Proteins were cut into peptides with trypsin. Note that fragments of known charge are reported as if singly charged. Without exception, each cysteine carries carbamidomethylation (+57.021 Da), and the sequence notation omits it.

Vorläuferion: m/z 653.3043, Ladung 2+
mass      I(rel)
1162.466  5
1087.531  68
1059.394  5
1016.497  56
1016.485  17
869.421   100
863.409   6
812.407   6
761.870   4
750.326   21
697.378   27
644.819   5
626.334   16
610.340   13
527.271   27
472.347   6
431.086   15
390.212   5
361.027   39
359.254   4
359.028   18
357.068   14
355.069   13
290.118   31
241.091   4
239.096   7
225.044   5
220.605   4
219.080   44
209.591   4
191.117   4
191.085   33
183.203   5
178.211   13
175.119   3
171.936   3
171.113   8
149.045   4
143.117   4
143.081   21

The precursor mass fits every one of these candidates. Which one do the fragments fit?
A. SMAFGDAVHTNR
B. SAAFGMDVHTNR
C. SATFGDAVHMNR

A: SMAFGDAVHTNR. A count of matched b and y ions gives 11 for A, 4 for B and 1 for C.

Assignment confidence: 0.99
Peak labels:
ion	m/z
internal-AV-28	143.117
internal-AV	171.113
y1	175.119
a2	191.085
b2	219.080
b3	290.118
y3	390.212
y4	527.271
y5	626.334
y6	697.378
y7	812.407
y8	869.421
y9	1016.485
y10	1087.531